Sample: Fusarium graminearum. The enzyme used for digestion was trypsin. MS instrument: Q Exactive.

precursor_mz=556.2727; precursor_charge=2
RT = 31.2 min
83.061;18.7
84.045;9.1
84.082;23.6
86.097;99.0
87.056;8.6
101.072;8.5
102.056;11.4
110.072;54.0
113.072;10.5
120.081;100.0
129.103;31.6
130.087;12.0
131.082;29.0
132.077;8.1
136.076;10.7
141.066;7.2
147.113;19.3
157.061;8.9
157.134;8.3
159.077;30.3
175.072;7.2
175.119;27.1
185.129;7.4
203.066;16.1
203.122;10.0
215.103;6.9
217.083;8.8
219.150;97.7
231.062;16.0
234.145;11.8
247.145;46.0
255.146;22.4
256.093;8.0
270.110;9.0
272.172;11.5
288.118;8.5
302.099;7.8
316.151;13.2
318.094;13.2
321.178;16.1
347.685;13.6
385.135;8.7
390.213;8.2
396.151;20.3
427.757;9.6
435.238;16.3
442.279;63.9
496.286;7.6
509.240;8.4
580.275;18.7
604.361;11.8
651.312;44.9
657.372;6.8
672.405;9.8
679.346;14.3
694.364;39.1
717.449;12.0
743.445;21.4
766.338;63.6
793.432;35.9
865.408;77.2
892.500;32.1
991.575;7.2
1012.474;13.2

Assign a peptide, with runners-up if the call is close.
VFVDSEYPR [high, 99%]

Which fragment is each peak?
175.12,y1
272.17,y2
435.24,y3
651.31,y5
766.34,y6
865.41,y7
1012.47,y8
247.15,b2
255.15,y2-17
219.15,a2
84.05,imm(E-18)
102.06,imm(E)
120.08,imm(F)
136.08,imm(Y)

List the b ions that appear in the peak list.
b2.